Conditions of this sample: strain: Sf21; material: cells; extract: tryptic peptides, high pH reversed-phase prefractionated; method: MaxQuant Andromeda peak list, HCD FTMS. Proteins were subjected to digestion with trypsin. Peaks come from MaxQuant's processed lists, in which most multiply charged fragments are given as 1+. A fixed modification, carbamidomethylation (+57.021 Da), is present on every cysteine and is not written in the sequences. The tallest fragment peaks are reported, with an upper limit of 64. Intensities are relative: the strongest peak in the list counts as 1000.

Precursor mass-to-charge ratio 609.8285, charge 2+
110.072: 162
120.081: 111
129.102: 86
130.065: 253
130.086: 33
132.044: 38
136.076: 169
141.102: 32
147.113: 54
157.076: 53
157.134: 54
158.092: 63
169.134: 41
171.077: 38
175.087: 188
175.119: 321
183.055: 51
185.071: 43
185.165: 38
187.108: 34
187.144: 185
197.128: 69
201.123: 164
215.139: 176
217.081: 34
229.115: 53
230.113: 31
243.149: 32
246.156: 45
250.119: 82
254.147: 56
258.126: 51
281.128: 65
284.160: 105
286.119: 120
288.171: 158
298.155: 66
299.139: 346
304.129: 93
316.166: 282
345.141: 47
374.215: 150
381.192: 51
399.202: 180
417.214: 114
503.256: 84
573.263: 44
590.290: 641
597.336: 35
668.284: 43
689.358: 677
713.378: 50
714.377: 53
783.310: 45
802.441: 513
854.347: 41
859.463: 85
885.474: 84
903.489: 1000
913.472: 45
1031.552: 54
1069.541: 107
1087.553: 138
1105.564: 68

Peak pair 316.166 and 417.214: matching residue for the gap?
The peaks are 101.048 apart, matching threonine (T) with residue mass 101.048.

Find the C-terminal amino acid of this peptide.
Arginine (R)

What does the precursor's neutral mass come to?
From (m/z − 1.00728) × 2 we get 1217.642 Da.

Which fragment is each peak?
y1 +R = 175.12 | y2 +A = 246.16 | y3 +Q = 374.22 | y4 +E = 503.26 | y5 +S = 590.29 | y6 +V = 689.36 | y7 +L = 802.44 | y8 +T = 903.49 | y9 +W[Oxidation] = 1105.56 | b2 +LW[Oxidation] = 316.17 | b3 +T = 417.21 | y1-NH3 = 158.09 | y5-NH3 = 573.26 | y8-H2O = 885.47 | y9-H2O = 1087.55 | b2-H2O = 298.16 | b3-H2O = 399.20 | a2 = 288.17 | int VS = 187.11 | int TL-CO = 187.14 | int TL-H2O = 197.13 | int TL = 215.14 | int SE = 217.08 | int W[Oxidation]T-H2O = 286.12 | int W[Oxidation]T = 304.13 | int SEQ = 345.14

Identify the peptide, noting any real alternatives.
LW[Oxidation]TLVSEQAR
ID confidence: high